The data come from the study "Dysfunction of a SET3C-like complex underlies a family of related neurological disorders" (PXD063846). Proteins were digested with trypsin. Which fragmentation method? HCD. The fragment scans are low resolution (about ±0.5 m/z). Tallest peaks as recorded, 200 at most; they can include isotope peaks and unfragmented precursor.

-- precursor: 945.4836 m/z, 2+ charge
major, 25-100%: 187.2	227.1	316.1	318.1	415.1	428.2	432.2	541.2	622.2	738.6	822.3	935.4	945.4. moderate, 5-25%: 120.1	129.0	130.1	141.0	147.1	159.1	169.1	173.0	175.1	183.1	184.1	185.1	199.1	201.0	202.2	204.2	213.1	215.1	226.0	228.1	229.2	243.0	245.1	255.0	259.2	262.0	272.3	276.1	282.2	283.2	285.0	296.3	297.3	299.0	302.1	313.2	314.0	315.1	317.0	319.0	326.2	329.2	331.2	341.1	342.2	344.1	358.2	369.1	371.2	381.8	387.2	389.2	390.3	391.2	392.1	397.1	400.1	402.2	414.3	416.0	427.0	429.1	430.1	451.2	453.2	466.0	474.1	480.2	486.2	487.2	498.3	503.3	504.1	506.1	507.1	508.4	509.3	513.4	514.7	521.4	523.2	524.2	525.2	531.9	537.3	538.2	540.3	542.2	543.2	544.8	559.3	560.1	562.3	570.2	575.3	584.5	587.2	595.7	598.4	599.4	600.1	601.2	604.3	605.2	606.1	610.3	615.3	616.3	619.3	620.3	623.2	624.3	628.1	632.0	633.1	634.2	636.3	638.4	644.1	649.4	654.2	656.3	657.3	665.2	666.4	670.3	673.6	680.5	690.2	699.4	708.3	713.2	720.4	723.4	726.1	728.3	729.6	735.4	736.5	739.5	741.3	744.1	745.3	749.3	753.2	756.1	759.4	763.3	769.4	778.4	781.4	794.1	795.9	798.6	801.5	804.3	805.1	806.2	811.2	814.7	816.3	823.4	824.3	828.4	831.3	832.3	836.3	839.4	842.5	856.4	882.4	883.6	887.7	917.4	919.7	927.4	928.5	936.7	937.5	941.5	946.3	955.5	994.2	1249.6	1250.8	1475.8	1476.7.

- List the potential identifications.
  - VSIDPESNIISIW(+3.99)NNGK [very likely]

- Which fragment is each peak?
  y1 = 147.1 | y2 = 204.2 | y3 = 318.1 | y4 = 432.2 | y5 = 622.2 | y6 = 735.4 | y7 = 822.3 | y8 = 935.4 | y11 = 1249.6 | y13 = 1475.8 | y13++ = 738.6 | b2 = 187.2 | b4 = 415.1 | b7 = 728.3 | y1-H2O = 129.0 | y5-NH3 = 605.2 | b2-H2O = 169.1 | b3-H2O = 282.2 | b4-H2O = 397.1 | a2 = 159.1 | a4 = 387.2 | b4 iso1 = 416.0 | y6 iso1 = 736.5 | y7 iso1 = 823.4 | y11 iso1 = 1250.8 | y13 iso1 = 1476.7

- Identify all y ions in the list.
  y1, y2, y3, y4, y5, y6, y7, y8, y11 and y13.

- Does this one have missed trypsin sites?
  There are none.